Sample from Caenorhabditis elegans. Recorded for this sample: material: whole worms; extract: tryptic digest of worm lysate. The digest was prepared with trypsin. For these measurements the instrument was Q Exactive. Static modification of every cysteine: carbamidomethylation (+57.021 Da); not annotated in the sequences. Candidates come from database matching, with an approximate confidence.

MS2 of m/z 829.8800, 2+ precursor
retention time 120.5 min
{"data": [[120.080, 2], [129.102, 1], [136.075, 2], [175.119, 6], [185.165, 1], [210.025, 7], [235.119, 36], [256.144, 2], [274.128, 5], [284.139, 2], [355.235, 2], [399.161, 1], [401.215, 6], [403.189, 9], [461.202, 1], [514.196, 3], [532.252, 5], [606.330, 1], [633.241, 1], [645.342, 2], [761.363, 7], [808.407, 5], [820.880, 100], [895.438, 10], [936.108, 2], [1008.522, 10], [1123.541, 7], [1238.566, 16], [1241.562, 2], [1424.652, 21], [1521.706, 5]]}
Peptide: HPWDDISYIMPER - 90%
Elemental formula: C75H107N19O22S; Mass error: -6.3 ppm; Share of listed intensity explained: 91%; Bond coverage: 11 of 12; Protein: ATP-citrate synthase (acly-2, P90731); Location: 1085-1097; Neutral mass: 1657.745 Da; Residues the ladder does not order: P11-E12
Fragment ions:
820.88	prec-H2O++
235.12	b2
1424.65	y11
1238.57	y10
895.44	y7
1008.52	y8
403.19	b3-H2O
761.36	y12++
1123.54	y9
175.12	y1
401.22	y3
1521.71	y12
532.25	y4
808.41	y6
514.20	int. PWDD
284.14	int. PW
256.14	int. PW-CO
136.08	immonium Y
645.34	y5
633.24	b5-H2O